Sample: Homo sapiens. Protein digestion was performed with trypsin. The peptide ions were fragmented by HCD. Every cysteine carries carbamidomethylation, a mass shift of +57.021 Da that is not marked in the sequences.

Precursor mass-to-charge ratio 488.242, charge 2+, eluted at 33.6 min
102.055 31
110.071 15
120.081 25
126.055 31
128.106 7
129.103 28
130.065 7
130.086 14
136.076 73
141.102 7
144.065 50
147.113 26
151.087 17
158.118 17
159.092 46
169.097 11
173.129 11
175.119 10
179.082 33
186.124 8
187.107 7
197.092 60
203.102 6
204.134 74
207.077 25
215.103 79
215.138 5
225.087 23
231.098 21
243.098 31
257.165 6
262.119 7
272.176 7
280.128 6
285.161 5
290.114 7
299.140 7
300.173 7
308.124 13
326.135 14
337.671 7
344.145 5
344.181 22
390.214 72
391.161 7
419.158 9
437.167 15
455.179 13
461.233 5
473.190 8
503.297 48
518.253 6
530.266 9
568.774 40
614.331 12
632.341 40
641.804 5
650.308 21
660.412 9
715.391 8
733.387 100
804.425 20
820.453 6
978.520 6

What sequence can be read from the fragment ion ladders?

A neutral mass of 974.469 Da follows from the precursor at m/z 488.242 with charge 2+.

y-ion series, C-terminus onward, starting at 19.018 (water plus a proton):
y1 147.113: +128.095 = K
y2 204.134: +57.021 = G
y3 390.214: +186.080 = W
y4 503.297: +113.083 = L/I
y5 632.341: +129.044 = E
y6 733.387: +101.046 = T
y7 804.425: +71.038 = A
Step from the final y ion to the whole peptide (MH+): 171.05 = a gap that fits G + N (order open)

For the b series, read from the N-terminus and start from a proton (1.007):
b2 243.098: +242.091 = a gap that fits N + Q (order open)
b3 344.145: +101.047 = T
b4 473.190: +129.045 = E

Result: {171.05}ATELWGK, incomplete where a mass is shown. Mass does not tell L from I, so L stands for either.

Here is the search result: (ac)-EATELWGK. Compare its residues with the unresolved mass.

171.05 = (ac)-E (calculated 171.053)
Its calculated mass is 974.471 Da, and the precursor gives 974.469.

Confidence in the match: 99%
Labelled peaks: 733.39: y6, 215.10: a2, 204.13: y2, 390.21: y3, 144.07: a1, 503.30: y4, 159.09: imm(W), 632.34: y5, 243.10: b2, 102.06: imm(E), 129.10: y1-H2O, 147.11: y1, 225.09: b2-H2O, 344.18: internal TEL, 231.10: internal TE, 804.43: y7, 130.09: y1-NH3, 326.14: b3-H2O, 455.18: b4-H2O, 614.33: y5-H2O, 186.12: y2-H2O, 473.19: b4, 300.17: internal LW, 272.18: internal LW-CO, 187.11: y2-NH3, 203.10: internal TE-CO, 344.15: b3